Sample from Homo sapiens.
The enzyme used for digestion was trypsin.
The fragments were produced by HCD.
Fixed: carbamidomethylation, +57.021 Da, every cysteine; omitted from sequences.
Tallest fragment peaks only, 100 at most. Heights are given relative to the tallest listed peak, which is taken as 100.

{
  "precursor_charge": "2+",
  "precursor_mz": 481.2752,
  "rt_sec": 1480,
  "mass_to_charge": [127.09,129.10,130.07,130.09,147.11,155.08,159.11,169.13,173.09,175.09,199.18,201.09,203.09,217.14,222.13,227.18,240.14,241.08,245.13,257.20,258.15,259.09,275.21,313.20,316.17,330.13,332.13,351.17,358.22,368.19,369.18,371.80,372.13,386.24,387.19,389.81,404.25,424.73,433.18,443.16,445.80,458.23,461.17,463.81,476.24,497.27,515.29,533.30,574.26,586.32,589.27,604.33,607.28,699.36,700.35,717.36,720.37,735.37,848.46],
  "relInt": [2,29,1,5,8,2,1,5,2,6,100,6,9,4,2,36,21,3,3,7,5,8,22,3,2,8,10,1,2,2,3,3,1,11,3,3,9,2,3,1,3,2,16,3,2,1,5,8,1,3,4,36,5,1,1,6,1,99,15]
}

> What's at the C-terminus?
K, that is, lysine.

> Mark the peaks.
147.11 is y1, 275.21 is y2, 404.25 is y3, 533.30 is y4, 604.33 is y5, 735.37 is y6, 368.19 is y6^2, 848.46 is y7, 424.73 is y7^2, 227.18 is b2, 358.22 is b3, 129.10 is y1-18, 130.09 is y1-17, 257.20 is y2-18, 386.24 is y3-18, 515.29 is y4-18, 258.15 is y4-18^2, 586.32 is y5-18, 717.36 is y6-18, 199.18 is a2, 173.09 is internal-AE-28, 175.09 is internal-MA-28, 201.09 is internal-AE, 203.09 is internal-MA, 217.14 is internal-LM-28, 241.08 is internal-EE-18, 245.13 is internal-LM, 259.09 is internal-EE, 316.17 is internal-LMA, 330.13 is internal-AEE, 332.13 is internal-MAE, 369.18 is internal-EEK-18, 387.19 is internal-EEK, 458.23 is internal-AEEK, 461.17 is internal-MAEE

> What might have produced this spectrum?
LLMAEEKK
Probability: 90%
Runners-up: LIMAEEKK (10%)
I/L variants: identical fragment masses.

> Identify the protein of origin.
Coiled-coil domain-containing protein 50 (CCDC50, Q8IVM0), residues 208 to 215; it is shared, with other genes numbering 1.

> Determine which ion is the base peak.
m/z: 199.18 | Ion: a2 | Description: the first 2 residues (LL), charge 1+, minus CO

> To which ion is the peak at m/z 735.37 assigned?
The peak at m/z 735.37 comes from y6, that is, the last 6 residues (MAEEKK), charge 1+.

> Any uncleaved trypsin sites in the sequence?
Yes, 1; the enzyme did not cut after K7.